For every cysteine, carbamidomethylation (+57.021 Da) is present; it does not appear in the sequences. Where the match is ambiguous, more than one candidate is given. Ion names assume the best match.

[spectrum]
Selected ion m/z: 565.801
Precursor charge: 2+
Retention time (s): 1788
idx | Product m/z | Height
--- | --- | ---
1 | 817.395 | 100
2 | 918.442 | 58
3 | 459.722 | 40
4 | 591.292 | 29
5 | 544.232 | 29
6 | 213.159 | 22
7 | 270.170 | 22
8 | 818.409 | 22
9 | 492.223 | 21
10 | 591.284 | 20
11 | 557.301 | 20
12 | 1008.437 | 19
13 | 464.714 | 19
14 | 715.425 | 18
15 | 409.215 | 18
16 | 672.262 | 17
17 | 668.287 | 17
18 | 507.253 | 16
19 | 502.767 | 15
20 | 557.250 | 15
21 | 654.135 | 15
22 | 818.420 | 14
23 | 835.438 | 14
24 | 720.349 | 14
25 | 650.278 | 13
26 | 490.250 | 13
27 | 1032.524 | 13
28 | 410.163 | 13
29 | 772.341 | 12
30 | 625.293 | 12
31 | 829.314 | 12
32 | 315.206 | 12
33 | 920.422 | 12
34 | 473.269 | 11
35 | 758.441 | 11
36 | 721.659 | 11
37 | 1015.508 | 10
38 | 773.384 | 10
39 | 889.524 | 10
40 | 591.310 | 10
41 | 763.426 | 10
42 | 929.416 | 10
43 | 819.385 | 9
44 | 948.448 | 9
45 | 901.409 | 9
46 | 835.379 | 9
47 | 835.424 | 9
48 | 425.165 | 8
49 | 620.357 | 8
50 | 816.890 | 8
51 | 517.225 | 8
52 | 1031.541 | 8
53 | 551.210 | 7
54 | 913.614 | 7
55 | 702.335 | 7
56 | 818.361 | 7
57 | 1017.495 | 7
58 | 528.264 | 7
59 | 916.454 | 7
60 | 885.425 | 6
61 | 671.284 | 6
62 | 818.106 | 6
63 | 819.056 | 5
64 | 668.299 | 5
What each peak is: 490.250 [y(4)]; 591.292 [y(5) +T]; 720.349 [y(6) +E]; 817.395 [y(7) +P]; 918.442 [y(8) +T]; 459.722 [y(8)++]; 1031.541 [y(9) +L]; 213.159 [b(2) +VL]; 702.335 [y(6)-H2O]; 901.409 [y(8)-NH3]; 507.253 [y(9)-H2O++]; 671.284 [internal PETDID]
Possible sequences:
1. VLTPETDIDK, probability 99%
Modifications: none
Chemical formula: C49H83N11O19
Theoretical neutral mass: 1129.5867 Da
Intensity explained: 33%
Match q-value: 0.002
From protein: ATP citrate synthase (NEF87_000073, A0ABY6HKG4)
Protein's organism: Candidatus Lokiarchaeum
Neutral mass: 1129.587 Da
Order not fixed by the main ion series: D7-K10

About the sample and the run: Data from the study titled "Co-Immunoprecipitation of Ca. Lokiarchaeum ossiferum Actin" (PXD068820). Material from Candidatus Lokiarchaeum ossiferum was analysed. Recorded for this sample: material: formaldehyde-crosslinked cell lysate; treatment: anti-Lokiactin antibody pull-down; extract: immunoprecipitation, on-bead digest. Proteolysis: trypsin. Instrument for these spectra: timsTOF HT.